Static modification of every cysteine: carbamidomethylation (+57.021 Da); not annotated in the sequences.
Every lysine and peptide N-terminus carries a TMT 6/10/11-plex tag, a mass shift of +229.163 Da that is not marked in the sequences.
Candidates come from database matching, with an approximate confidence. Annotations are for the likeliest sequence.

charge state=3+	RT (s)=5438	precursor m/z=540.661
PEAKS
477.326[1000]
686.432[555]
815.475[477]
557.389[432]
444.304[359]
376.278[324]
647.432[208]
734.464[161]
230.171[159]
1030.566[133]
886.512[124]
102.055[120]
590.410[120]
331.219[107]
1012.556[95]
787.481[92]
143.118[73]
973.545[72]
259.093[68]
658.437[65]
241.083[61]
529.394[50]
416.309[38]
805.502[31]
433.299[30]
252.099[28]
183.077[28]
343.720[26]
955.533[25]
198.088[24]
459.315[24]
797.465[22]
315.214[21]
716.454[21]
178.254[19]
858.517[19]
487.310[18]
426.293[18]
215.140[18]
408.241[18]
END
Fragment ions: 376.278 y1; 477.326 y2; 590.410 y3; 647.432 y4; 734.464 y5; 805.502 y6; 331.219 b1; 444.304 b2; 557.389 b3; 686.432 b4; 815.475 b5; 886.512 b6; 973.545 b7; 1030.566 b8; 459.315 y2-H2O; 315.214 y4-H2O^2+; 716.454 y5-H2O; 426.293 b2-H2O; 797.465 b5-H2O; 955.533 b7-H2O; 1012.556 b8-H2O; 416.309 a2; 529.394 a3; 658.437 a4; 787.481 a5; 858.517 a6; 215.140 int. IT; 241.083 int. EE-H2O; 259.093 int. EE; 102.055 imm(E); 230.171 cleaved tag
Interpretation: TLIEEASGITK [high]
Molecular formula: C66[13C]8H128N14[15N]2O23
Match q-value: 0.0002
Source protein: Chromosome partition protein Smc (smc, Q24U48)
Location: 167-177
Neutral mass: 1618.961 Da
Order not fixed by the main ion series: none

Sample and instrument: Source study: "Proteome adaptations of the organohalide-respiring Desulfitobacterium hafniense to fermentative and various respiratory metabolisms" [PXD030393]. The sample originates from Desulfitobacterium hafniense DCB-2. Sample conditions: strain: DCB-2; material: cells; extract: OFF-Gel peptide fraction; fraction: 02. The proteins underwent trypsin digestion. Instrument: Orbitrap Fusion Lumos, HCD.